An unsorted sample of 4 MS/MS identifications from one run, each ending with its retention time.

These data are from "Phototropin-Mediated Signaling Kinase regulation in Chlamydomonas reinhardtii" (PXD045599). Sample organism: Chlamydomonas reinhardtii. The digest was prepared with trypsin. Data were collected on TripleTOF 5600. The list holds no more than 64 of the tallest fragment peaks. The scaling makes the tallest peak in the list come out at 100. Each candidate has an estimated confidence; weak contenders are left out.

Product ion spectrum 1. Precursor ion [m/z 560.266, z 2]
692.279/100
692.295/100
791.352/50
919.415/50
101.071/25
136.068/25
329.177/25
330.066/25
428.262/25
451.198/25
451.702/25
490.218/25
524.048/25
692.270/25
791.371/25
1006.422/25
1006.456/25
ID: LSQVSDEGER
Posterior probability: 0.99
Alternative assignments: none
Identified fragments: 101.071: Imm-Q, 329.177: b3, 451.198: y8-H2O 2+, 451.702: y8-NH3 2+, 490.218: y4, 692.279: y6, 791.352: y7, 919.415: y8, 1006.456: y9
Elution time: 36.0 minutes

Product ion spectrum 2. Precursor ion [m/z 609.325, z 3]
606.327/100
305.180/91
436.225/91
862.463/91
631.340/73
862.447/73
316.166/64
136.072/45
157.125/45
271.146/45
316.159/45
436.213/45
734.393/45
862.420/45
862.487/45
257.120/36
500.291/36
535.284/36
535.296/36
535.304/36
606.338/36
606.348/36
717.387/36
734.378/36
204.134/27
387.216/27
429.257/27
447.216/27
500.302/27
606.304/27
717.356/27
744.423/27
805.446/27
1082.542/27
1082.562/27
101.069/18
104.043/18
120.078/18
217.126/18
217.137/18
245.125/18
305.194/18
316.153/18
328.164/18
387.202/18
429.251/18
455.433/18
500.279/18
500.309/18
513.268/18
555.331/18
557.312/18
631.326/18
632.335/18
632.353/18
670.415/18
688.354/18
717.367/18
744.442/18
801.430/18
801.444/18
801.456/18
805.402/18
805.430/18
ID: LAMLAMLGYGAQAVMTGK
Posterior probability: 0.99
Alternative assignments: none
Identified fragments: 204.134: y2, 305.180: y3, 316.166: b3, 328.164: internal GAQA, 429.251: b4, 436.225: y4, 500.291: b5, 535.296: y5, 606.327: y6, 631.326: b6, 717.356: y7-NH3, 734.393: y7, 744.423: b7, 801.430: b8, 805.430: y8, 862.447: y9, 1082.542: y11
Elution time: 98.9 minutes

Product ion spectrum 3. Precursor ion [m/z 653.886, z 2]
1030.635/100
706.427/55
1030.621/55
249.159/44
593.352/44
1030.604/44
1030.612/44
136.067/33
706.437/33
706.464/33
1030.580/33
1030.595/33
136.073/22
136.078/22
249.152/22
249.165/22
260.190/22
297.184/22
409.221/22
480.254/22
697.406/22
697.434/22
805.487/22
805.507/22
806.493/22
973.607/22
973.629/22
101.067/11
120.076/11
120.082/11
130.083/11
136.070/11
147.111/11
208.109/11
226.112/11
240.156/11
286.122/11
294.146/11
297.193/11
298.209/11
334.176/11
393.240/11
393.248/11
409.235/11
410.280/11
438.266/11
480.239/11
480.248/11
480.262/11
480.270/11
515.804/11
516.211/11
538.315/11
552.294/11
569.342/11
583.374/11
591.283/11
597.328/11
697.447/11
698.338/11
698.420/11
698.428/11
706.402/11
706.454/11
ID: YLGPAVLLAAYR
Posterior probability: 0.99
Alternative assignments: none
Identified fragments: 136.073: Imm-Y, 249.159: a2, 334.176: b3, 409.221: y3, 480.254: y4, 515.804: y10 2+, 593.352: y5, 706.427: y6, 805.487: y7, 806.493: y7 M+1, 1030.604: y10
Elution time: 86.3 minutes

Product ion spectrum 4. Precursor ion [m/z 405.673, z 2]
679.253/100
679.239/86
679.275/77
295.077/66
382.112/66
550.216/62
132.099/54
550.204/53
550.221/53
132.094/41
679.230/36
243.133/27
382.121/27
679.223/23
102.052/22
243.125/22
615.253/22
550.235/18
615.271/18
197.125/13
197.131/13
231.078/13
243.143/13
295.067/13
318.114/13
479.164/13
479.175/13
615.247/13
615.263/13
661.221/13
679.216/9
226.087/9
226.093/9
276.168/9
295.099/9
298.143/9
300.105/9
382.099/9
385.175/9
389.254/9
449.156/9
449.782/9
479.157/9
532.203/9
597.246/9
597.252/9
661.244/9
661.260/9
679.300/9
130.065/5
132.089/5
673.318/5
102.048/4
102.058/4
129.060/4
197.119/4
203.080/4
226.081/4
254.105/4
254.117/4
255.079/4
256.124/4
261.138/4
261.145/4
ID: M(+15.99)M(+15.99)SPAEI
Posterior probability: 0.95
Alternative assignments: none
Identified fragments: 231.078: b2-CH4SO, 243.133: y2-H2O, 261.145: y2, 295.077: b2, 298.143: internal PAE, 318.114: b3-CH4SO, 382.112: b3, 385.175: internal SPAE, 479.164: b4, 550.204: b5, 615.247: b6-CH4SO, 661.221: b6-H2O, 679.239: b6
Elution time: 47.7 minutes